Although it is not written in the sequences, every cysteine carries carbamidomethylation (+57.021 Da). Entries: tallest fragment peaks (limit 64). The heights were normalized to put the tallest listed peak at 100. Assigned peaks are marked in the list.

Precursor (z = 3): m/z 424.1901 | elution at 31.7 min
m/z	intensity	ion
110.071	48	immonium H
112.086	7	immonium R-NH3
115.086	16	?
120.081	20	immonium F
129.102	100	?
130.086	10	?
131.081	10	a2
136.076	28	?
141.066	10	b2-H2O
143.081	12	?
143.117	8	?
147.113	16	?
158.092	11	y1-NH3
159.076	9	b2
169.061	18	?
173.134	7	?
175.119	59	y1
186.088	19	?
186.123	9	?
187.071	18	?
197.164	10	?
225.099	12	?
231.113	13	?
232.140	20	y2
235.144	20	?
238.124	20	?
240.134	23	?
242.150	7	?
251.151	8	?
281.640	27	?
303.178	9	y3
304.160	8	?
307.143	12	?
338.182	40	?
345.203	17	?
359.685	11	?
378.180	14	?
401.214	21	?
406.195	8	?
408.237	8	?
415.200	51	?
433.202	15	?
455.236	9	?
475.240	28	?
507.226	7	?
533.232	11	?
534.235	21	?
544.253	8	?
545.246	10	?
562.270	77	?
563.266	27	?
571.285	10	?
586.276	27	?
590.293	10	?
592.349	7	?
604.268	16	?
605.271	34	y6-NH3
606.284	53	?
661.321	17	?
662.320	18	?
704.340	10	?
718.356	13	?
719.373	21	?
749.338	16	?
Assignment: ASHHESN[Deamidated]GFAGR [0.40]
Precursor neutral mass: 1269.548 Da

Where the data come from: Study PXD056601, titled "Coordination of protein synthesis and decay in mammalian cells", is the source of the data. Sampled organism(s): Mus musculus. FASP digestion (TCEP reduction, iodoacetamide alkylation, trypsin/LysC), C18 StageTip desalting; nanoLC on 50 cm C18 column, 150 min gradient, Orbitrap Exploris 480, data-dependent HCD acquisition, label-free quantification. Proteolytic enzyme: trypsin. Instrument: Orbitrap Exploris 480; fragmentation: HCD.